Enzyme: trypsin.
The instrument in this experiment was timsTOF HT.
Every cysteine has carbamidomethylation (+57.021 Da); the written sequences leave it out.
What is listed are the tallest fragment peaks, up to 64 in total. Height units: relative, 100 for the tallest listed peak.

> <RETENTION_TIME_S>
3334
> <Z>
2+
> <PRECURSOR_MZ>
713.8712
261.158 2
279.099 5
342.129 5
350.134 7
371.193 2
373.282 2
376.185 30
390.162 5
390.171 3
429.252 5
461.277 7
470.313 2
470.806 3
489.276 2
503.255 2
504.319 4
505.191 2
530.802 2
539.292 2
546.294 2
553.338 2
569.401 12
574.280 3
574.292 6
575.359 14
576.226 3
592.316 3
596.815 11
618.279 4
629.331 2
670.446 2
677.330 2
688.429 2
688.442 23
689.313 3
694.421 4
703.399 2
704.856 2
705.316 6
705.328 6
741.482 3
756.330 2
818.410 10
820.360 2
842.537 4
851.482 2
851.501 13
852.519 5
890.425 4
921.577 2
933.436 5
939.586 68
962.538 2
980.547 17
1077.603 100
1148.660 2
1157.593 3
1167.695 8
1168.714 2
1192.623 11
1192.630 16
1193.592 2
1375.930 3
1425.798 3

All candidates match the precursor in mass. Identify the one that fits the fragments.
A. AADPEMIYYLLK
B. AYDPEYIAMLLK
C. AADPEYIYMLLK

B fits best. Match counts for b and y ions: 1 for A, 11 for B and 2 for C.

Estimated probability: 99%
Peak labels: y3 = 373.282, y4 = 504.319, y5 = 575.359, y6 = 688.442, y7 = 851.501, y8 = 980.547, y9 = 1077.603, y10 = 1192.630, y10^2+ = 596.815, b3 = 350.134, b5 = 576.226, y8-H2O = 962.538, p-H2O^2+ = 704.856, int YD = 279.099, int DPE = 342.129, int IAML = 429.252, int YDPE = 505.191, int PEYIAM = 705.328